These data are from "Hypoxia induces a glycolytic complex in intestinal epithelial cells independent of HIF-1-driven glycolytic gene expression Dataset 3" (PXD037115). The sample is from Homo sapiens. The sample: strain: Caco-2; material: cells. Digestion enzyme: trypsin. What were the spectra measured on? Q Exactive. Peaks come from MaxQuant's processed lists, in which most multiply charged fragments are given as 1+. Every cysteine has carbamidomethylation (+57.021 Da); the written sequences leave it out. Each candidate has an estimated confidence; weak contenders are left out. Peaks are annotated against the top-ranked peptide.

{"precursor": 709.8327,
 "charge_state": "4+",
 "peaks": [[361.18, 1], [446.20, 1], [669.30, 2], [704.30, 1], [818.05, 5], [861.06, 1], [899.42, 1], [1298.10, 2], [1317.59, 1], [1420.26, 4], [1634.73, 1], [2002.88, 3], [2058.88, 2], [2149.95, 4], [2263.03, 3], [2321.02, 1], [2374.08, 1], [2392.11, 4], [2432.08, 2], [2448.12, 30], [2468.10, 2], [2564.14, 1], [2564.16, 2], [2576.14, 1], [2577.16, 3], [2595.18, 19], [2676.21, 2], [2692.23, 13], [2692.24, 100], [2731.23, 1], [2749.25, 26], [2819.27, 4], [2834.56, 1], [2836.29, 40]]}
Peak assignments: 2002.88 y18; 2149.95 y19; 2263.03 y20; 2448.12 y22; 2595.18 y23; 1298.10 y23++; 2692.24 y24; 2749.25 y25; 446.20 b5; 2374.08 y21-NH3; 2577.16 y23-H2O; 2731.23 y25-H2O; 2836.29 precursor; 361.18 int(NFV)
Best hit: SGPFGQIFRPDNFVFGQSGAGNNWAK, carrying a potassium ion in place of a proton (+37.956 Da) at an undetermined site
Assignment confidence: 0.40